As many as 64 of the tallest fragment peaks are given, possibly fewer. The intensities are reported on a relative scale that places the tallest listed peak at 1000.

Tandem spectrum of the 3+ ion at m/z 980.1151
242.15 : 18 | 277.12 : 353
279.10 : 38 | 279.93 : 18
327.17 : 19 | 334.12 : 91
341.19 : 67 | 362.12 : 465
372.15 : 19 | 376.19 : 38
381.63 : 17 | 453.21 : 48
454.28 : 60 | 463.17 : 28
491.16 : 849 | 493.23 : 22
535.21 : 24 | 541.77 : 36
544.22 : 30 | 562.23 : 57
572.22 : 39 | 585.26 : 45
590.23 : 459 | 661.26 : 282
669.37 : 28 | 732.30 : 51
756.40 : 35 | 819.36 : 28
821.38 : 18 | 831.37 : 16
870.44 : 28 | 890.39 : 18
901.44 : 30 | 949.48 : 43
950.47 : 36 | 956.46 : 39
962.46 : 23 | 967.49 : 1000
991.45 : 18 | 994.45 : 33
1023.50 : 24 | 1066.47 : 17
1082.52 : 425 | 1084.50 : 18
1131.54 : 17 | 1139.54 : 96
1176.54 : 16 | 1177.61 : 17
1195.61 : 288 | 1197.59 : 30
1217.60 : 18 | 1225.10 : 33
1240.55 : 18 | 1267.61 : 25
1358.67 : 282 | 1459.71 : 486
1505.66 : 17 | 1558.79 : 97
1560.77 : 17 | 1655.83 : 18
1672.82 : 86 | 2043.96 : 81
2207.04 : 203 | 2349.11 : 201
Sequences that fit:
* C(+39.99)AFEVAAYDQGANVTYIDPNSSQIGHK | 70%
* something else | 30%
Neutral mass: 2937.323 Da
Peaks accounted for:
mz,ion
242.15,QI internal
277.12,FE internal
279.10,YD internal
334.12,a3
341.19,y3
362.12,b3
372.15,DQGA internal
376.19,FEV internal
454.28,y4
463.17,a4
491.16,b4
493.23,TYID internal
541.77,y10²⁺
562.23,a5
572.22,b5-H2O
590.23,b5
661.26,b6
669.37,y6
732.30,b7
756.40,y7
870.44,y8
949.48,y9-H2O
950.47,y9-NH3
956.46,y18-NH3²⁺
967.49,y9
1082.52,y10
1139.54,y21²⁺
1195.61,y11
1358.67,y12
1459.71,y13
1558.79,y14
1672.82,y15
2043.96,y19
2207.04,y20
2349.11,y22

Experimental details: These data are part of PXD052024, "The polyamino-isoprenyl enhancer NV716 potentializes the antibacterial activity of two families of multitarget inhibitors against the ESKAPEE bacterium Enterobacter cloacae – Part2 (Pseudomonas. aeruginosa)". Material from Pseudomonas aeruginosa BWHPSA046 was analysed. Conditions of this sample: strain: PAO1; material: total cell lysate; extract: streptavidin enrichment of desthiobiotin-clicked proteins. Digestion enzyme: trypsin. These spectra were measured on Q Exactive Plus. Multiply charged fragments may be listed at their singly charged m/z, since the data were charge-deconvoluted.